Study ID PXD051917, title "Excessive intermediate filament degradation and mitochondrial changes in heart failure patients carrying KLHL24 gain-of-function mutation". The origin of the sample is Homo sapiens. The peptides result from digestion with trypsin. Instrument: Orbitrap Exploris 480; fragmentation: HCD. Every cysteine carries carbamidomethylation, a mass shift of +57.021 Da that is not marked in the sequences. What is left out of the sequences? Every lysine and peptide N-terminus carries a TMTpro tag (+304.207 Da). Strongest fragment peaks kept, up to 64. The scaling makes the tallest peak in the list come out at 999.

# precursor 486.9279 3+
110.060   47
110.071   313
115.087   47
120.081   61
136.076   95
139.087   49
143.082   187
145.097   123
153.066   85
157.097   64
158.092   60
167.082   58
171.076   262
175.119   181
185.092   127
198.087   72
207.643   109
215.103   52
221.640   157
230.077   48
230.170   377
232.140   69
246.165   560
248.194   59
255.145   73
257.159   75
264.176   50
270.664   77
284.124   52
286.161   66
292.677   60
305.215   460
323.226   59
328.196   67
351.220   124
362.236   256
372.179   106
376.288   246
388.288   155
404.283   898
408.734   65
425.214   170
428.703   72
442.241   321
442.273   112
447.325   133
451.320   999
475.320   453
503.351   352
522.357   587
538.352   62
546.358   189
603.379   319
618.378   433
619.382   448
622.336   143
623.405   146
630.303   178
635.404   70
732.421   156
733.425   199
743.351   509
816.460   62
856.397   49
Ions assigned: {"175.119": "y_1 +R", "442.241": "y_4 +P[Oxidation]GP", "630.303": "y_6 +GM", "743.351": "y_7 +P[Oxidation]", "372.179": "y_7²⁺", "856.397": "y_8 +P[Oxidation]", "428.703": "y_8²⁺", "362.236": "b_1 +G", "475.320": "b_2 +L", "546.358": "b_3 +A", "603.379": "b_4 +G", "158.092": "y_1-NH3", "255.145": "y_2-NH3", "425.214": "y_4-NH3", "447.325": "a_2", "284.124": "GP[Oxidation]P[Oxidation] internal", "305.215": "whole tag"}
Match: GLAGP[Oxidation]P[Oxidation]GMP[Oxidation]GPR
Match probability: 0.75
Precursor neutral mass: 1457.762 Da